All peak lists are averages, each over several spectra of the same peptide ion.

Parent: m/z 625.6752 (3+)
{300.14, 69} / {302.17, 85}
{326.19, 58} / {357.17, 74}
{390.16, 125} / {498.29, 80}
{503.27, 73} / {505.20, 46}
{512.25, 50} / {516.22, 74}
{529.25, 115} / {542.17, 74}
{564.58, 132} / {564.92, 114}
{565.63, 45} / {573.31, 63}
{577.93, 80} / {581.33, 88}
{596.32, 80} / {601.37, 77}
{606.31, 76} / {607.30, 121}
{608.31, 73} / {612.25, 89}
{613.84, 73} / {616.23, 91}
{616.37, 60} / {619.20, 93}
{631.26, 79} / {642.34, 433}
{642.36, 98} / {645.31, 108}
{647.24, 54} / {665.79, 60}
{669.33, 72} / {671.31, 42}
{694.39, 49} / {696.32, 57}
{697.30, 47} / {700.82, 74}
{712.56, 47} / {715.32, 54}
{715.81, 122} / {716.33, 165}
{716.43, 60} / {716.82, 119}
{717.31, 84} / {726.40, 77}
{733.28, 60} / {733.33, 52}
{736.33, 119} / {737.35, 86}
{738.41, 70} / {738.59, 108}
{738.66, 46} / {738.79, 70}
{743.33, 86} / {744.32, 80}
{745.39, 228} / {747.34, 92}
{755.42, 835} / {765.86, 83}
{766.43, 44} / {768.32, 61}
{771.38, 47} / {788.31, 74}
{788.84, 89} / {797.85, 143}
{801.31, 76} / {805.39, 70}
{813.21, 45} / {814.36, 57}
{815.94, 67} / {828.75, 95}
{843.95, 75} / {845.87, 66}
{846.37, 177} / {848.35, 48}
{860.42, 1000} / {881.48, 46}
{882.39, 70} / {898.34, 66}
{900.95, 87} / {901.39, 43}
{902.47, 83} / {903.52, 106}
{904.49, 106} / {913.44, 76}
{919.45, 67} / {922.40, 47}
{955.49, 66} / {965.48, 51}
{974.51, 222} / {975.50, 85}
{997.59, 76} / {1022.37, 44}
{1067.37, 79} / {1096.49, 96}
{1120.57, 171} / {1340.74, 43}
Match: KESPSIIFIDEIDAVAK
Posterior probability: 99%
Runners-up: none
Elemental formula: C85H139N19O28
Theoretical neutral mass: 1874.0037 Da
Explained intensity: 31%
Order not shown by the fragments: K1-S5, E11-I12, D13-K17
Assigned peaks: 357.17 (int DAVA), 503.27 (y(5)), 529.25 (b(5)), 642.34 (b(6)), 745.39 (y(7)), 755.42 (b(7)), 771.38 (b(14)-17^2), 860.42 (y(8)), 902.47 (b(8)), 955.49 (y(9)-18), 1120.57 (y(10))

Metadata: The sample was taken from Zea mays. The peptide ions were fragmented by CID.